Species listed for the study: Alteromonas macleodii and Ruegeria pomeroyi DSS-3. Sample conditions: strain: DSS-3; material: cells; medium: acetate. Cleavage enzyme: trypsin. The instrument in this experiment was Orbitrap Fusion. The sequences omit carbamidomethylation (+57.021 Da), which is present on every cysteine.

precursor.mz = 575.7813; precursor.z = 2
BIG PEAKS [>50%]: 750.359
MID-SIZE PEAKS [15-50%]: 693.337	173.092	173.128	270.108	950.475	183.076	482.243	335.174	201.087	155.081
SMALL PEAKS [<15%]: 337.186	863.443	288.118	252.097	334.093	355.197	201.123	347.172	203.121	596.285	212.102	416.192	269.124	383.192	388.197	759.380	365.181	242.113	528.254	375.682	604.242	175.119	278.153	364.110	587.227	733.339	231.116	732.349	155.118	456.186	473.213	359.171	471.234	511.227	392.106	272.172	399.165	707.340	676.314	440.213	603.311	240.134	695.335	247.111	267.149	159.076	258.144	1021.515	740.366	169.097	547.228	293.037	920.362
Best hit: EASLGPNFGMK
Reliability: almost certain
PTMs: none; Mass error: -0.7 ppm; Explained intensity: 76%; Backbone bonds with an ion: 9 of 10; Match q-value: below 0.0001; Measured neutral mass: 1149.548 Da; Stretches of unproven order: M10-K11
Labelled peaks:
278.153 y2
335.174 y3
482.243 y4
596.285 y5
693.337 y6
347.172 y6^2+
750.359 y7
375.682 y7^2+
863.443 y8
950.475 y9
1021.515 y10
201.087 b2
288.118 b3
676.314 y6-NH3
733.339 y7-NH3
183.076 b2-H2O
270.108 b3-H2O
383.192 b4-H2O
440.213 b5-H2O
173.092 a2
155.081 internal GP
159.076 internal AS
173.128 internal SL-CO
201.123 internal SL
212.102 internal PN
240.134 internal SLG-H2O
258.144 internal SLG
269.124 internal GPN
355.197 internal SLGP
359.171 internal PNF
416.192 internal GPNF